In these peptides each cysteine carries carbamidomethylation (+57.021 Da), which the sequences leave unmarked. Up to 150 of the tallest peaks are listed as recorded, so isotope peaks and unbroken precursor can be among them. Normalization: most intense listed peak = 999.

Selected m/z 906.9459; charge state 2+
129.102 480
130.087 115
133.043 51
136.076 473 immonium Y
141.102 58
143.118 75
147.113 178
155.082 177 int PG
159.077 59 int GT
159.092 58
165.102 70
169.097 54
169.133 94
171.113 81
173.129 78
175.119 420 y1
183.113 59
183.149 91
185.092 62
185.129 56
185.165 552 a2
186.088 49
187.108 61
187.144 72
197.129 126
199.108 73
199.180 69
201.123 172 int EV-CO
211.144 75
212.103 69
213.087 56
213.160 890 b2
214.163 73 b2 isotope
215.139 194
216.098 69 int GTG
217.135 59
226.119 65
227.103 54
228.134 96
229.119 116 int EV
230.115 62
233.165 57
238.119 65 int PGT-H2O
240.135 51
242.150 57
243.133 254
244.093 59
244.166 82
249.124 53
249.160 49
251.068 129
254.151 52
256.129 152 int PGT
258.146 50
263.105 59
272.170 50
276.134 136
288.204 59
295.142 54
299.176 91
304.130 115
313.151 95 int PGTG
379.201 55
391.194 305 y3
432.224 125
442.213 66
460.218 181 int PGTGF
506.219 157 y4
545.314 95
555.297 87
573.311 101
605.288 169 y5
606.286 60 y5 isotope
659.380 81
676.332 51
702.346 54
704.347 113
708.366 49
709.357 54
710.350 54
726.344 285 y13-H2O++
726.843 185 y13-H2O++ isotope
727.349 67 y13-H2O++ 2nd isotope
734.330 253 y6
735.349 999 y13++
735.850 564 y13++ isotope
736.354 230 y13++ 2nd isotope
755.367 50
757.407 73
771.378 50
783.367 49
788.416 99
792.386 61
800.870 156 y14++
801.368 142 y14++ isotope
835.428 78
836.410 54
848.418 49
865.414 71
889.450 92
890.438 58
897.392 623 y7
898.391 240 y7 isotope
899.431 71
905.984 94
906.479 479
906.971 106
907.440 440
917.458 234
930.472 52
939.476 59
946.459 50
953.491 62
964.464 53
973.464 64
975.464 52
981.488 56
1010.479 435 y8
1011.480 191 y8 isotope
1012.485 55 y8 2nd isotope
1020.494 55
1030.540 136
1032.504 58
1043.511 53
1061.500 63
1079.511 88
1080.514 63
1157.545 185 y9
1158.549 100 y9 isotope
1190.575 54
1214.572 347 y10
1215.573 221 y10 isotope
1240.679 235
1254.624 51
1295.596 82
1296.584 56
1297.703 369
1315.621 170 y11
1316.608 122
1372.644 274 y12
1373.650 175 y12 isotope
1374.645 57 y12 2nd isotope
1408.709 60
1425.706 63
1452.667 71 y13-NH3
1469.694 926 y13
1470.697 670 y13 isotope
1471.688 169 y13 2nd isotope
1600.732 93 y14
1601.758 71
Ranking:
#1 VLMPGTGFLYEVDTDR (prob. 0.99)
Modifications: none | Theoretical neutral mass: 1811.8764 Da | Intensity explained: 56% | Bonds covered: 13 of 15 | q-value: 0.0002 | Precursor neutral mass: 1811.877 Da | Residues the ladder does not order: V1-L2, T14-D15

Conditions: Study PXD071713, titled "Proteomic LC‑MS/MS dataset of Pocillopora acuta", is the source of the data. Sample from Pocillopora acuta. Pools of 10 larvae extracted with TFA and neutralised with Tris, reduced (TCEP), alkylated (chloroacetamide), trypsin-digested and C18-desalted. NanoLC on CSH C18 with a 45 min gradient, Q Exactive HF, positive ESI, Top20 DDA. Protein digestion was performed with trypsin. Spectra from Q Exactive HF, fragmentation method HCD.